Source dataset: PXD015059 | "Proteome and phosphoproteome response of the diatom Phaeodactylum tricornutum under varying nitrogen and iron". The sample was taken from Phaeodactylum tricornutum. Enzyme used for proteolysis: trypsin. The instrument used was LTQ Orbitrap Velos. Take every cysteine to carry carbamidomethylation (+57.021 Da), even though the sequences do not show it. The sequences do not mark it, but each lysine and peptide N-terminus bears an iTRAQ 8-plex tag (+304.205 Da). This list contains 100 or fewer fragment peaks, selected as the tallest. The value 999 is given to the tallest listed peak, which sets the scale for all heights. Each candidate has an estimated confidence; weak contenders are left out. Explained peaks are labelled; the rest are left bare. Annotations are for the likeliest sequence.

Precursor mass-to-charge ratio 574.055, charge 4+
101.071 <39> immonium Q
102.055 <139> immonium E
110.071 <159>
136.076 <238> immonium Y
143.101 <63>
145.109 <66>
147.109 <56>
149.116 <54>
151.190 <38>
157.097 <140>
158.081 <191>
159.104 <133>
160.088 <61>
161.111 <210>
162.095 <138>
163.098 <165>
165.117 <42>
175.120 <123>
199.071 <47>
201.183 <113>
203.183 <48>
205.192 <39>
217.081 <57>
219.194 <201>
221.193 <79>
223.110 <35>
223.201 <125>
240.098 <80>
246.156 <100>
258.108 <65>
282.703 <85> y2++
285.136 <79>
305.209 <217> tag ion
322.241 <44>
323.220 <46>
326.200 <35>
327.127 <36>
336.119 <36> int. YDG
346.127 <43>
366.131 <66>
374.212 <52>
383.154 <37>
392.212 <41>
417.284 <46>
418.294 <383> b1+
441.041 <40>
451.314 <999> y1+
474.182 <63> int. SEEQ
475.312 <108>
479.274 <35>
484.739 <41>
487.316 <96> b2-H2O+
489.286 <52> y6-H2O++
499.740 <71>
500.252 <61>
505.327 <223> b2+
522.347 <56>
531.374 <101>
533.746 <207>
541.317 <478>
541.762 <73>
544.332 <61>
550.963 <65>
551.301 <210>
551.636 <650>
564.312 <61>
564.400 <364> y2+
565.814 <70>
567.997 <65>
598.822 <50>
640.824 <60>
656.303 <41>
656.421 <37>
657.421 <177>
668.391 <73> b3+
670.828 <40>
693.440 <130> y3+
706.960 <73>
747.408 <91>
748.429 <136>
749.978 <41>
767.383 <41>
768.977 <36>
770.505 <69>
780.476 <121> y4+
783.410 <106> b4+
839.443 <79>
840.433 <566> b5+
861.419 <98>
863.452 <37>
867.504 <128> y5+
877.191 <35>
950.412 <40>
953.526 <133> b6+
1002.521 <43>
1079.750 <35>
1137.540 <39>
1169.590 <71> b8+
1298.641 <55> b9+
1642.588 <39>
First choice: LSYDGLSEEQSSEIK
Confidence: firm
Close rivals: none in contention
Modified residues: only the fixed ones | Molecular formula: C85[13C]14H161N23[15N]2O36 | Monoisotopic mass: 2292.1946 Da | Matched intensity: 38% | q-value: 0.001 | Source protein: Uncharacterized protein (PHATRDRAFT_50051, B7GCR7) | Protein's organism: Phaeodactylum tricornutum